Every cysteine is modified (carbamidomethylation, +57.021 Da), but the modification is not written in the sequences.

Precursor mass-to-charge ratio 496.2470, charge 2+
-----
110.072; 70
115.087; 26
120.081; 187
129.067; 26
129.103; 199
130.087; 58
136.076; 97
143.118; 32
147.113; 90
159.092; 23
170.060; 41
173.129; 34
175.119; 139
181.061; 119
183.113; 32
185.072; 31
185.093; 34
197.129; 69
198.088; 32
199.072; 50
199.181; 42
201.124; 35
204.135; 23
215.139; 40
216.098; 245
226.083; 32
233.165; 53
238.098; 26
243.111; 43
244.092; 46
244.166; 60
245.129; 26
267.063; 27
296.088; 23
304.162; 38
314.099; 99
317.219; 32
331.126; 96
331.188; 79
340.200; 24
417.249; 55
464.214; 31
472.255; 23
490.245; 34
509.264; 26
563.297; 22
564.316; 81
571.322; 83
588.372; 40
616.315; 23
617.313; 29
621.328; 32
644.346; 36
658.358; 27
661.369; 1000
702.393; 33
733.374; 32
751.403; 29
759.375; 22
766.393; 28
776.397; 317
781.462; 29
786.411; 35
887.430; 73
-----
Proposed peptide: SQDPFLER [confident, 99%]
Mods: none
Mass error: +2.4 ppm
Explained intensity: 57%
Bond coverage: 6 of 7
Order taken from the database: S1-Q2
Fragment annotation:
120.081  immonium F
175.119  y1
198.088  b2-H2O
199.072  b2-NH3
216.098  b2
244.092  QD internal
245.129  PF internal
304.162  y2
314.099  b3-NH3
331.126  b3
331.188  y5++
417.249  y3
564.316  y4
644.346  y5-NH3
661.369  y5
759.375  y6-NH3
776.397  y6
887.430  y7-NH3

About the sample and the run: Protein digestion was performed with trypsin. MS instrument: Orbitrap Fusion Lumos | fragmentation: HCD.